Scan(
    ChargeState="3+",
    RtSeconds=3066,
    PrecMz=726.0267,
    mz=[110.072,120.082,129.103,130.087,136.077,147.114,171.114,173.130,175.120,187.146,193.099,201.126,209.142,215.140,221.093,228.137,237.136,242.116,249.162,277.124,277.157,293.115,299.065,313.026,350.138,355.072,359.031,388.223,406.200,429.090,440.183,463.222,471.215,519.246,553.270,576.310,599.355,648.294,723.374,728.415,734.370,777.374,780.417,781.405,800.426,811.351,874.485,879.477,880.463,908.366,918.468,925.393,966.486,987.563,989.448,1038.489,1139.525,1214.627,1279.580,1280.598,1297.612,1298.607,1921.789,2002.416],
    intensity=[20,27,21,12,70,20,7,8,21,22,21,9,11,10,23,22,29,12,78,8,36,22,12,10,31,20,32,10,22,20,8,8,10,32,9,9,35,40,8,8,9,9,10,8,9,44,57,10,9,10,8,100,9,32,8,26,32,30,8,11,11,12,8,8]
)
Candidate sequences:
  IYEFVAGVSATLNYENEEK (firm)
PTMs: none; Chemical formula: C98H146N22O34; Mass error: +9.7 ppm; Explained intensity: 56%; Bonds covered: 13 of 18; Protein: von Willebrand factor A domain-containing protein 5A (VWA5A, O00534); Species: Homo sapiens
Assigned peaks:
- 120.08: Imm-F
- 129.10: y1-H2O
- 130.09: y1-NH3
- 136.08: Imm-Y
- 147.11: y1
- 171.11: int(VA)
- 187.15: int(TL-CO)
- 215.14: int(TL)
- 228.14: int(LN)
- 249.16: a2
- 277.16: b2
- 293.12: int(YE)
- 406.20: b3
- 440.18: int(YEF)
- 519.25: y4
- 553.27: b4
- 648.29: y5
- 723.37: b6
- 811.35: y6
- 879.48: b8
- 908.37: y7-NH3
- 925.39: y7
- 966.49: b9
- 1038.49: y8
- 1139.53: y9
- 1279.58: y11-H2O
- 1280.60: y11-NH3
- 1297.61: y11
- 1298.61: y11 isotope

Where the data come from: The sample is from Homo sapiens. Fragmentation used: HCD.